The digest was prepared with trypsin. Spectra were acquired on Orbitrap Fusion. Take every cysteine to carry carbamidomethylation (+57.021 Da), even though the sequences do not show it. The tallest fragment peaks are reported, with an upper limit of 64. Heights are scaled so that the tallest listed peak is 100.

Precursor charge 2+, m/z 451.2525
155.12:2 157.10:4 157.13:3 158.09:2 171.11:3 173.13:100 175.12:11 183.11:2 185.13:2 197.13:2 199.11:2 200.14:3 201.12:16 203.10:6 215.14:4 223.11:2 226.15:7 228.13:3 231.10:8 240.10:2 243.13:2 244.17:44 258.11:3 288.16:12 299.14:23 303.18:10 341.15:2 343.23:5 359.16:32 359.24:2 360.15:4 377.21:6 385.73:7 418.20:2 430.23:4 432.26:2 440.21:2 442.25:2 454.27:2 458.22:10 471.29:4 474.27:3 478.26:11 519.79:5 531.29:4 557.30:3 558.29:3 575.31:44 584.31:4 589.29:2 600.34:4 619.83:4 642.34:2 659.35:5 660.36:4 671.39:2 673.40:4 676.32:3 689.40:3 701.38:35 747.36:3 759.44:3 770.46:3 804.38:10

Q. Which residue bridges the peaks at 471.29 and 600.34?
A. With a residue mass of 129.04, glutamate (E) matches the gap of 129.05.

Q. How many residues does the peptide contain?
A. 8 residues in total.

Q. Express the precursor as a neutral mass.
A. 900.490 Da. Working: subtract the proton mass 1.00728 from the m/z, then multiply by 2.

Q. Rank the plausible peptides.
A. TVTEQVPK
Probability: 99%

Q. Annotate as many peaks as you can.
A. 244.17 = y_2 +PK, 343.23 = y_3 +V, 471.29 = y_4 +Q, 600.34 = y_5 +E, 701.38 = y_6 +T, 201.12 = b_2 +TV, 226.15 = y_2-H2O, 454.27 = y_4-NH3, 183.11 = b_2-H2O, 173.13 = a_2, 442.25 = p-H2O++, 197.13 = internal-VP, 200.14 = internal-QV-CO, 203.10 = internal-TE-CO, 228.13 = internal-QV, 231.10 = internal-TE, 240.10 = internal-EQ-H2O, 258.11 = internal-EQ, 341.15 = internal-TEQ-H2O, 359.16 = internal-TEQ, 458.22 = internal-VTEQ

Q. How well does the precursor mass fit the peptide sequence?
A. Calculated m/z: 451.2531; error: -1.3 ppm.